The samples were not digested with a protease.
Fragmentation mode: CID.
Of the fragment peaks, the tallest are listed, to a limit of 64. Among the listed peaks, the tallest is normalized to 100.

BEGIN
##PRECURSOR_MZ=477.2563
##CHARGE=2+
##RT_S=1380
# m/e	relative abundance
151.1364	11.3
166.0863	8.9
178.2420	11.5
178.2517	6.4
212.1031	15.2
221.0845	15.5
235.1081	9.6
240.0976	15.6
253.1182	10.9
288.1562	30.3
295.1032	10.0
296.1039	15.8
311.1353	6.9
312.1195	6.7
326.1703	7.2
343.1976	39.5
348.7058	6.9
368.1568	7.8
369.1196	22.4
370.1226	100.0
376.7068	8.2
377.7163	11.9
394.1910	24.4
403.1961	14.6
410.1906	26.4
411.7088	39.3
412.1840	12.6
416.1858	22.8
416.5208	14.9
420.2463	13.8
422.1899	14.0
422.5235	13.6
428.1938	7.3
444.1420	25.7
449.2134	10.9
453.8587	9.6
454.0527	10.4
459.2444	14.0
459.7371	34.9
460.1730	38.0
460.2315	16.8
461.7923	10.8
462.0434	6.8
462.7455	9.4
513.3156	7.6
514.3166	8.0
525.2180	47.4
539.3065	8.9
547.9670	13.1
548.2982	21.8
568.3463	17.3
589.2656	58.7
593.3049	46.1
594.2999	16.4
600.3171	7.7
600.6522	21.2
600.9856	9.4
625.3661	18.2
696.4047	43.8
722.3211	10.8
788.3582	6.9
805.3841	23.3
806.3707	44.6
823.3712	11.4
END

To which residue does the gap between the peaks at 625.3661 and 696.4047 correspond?
The interval measures 71.0386 and matches alanine (A), residue mass 71.0371.

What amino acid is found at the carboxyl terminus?
L/I = leucine or isoleucine.

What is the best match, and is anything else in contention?
1) QEAGPKPNL, 0.99

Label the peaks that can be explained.
240.0976 [b2-H2O], 311.1353 [b3-H2O], 312.1195 [b3-NH3], 326.1703 [y3-NH3], 343.1976 [y3], 348.7058 [y7++], 368.1568 [b4-H2O], 403.1961 [b8-NH3++], 411.7088 [b8++], 568.3463 [y5], 593.3049 [b6-H2O], 625.3661 [y6], 696.4047 [y7], 805.3841 [b8-NH3]

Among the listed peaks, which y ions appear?
y3, y5, y6 and y7.